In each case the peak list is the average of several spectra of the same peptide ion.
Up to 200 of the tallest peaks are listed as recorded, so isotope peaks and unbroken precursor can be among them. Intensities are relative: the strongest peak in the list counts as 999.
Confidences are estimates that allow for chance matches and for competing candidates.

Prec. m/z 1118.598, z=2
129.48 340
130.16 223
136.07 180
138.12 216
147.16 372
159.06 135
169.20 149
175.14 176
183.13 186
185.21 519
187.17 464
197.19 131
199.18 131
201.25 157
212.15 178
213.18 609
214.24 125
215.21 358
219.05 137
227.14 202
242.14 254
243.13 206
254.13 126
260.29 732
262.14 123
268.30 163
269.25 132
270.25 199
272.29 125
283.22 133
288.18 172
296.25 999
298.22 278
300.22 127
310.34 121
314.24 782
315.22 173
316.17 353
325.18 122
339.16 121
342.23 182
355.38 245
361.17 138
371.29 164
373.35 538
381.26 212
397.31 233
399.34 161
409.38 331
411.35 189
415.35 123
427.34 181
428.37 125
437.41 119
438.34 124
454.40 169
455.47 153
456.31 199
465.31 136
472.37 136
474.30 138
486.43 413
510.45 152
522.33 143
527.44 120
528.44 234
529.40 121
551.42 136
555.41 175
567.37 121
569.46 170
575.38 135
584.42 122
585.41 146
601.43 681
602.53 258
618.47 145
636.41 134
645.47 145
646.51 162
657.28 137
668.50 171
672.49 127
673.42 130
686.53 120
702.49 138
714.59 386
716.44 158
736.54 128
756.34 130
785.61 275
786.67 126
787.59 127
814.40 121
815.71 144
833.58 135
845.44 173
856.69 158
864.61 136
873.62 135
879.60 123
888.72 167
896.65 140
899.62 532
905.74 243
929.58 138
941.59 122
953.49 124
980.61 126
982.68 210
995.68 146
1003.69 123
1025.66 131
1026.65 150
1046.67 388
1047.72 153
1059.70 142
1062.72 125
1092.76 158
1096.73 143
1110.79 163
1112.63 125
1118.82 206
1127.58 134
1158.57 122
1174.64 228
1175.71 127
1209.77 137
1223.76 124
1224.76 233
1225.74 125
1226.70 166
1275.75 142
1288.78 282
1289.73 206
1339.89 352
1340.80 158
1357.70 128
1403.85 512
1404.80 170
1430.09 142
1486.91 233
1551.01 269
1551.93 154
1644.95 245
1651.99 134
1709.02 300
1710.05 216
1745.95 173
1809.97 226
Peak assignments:
  147.16 y1+ +K
  260.29 y2+ +L
  373.35 y3+ +I
  486.43 y4+ +L
  601.43 y5+ +D
  714.59 y6+ +I
  785.61 y7+ +A
  899.62 y8+ +N
  1046.67 y9+ +M[+15.9949]
  1174.64 y10+ +Q
  1288.78 y11+ +N
  1403.85 y12+ +D
  702.49 y12++
  1551.01 y13+ +F
  1651.99 y14+ +T
  1709.02 y15+ +G
  1809.97 y16+ +T
  905.74 y16++
  213.18 b2+ +LV
  314.24 b3+ +T
  427.34 b4+ +I
  528.44 b5+ +T
  585.41 b6+ +G
  686.53 b7+ +T
  833.58 b8+ +F
  1062.72 b10+ +DN
  130.16 y1-NH3+
  355.38 y3-H2O+
  584.42 y5-NH3+
  296.25 b3-H2O+
  409.38 b4-H2O+
  510.45 b5-H2O+
  567.37 b6-H2O+
  668.50 b7-H2O+
  185.21 a2+
  399.34 a4+
  602.53 y5+ 13C
  786.67 y7+ 13C
  1047.72 y9+ 13C
  1175.71 y10+ 13C
  1289.73 y11+ 13C
  1404.80 y12+ 13C
  1551.93 y13+ 13C
  1710.05 y15+ 13C
Best match: LVTITGTFDNQM[+15.9949]NAIDLILK
Estimated confidence: 0.99
Other possibilities: nothing close
PTMs: oxidation on M12
Formula: C99H166N24O32S
Calculated monoisotopic mass: 2235.1821 Da
Backbone bonds with an ion: 18 of 19
Order not fixed by the main ion series: L1-V2

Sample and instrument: The material is from Zea mays. Precursor fragmentation: HCD. Fragments were measured at unit resolution, so match them within 0.5 m/z.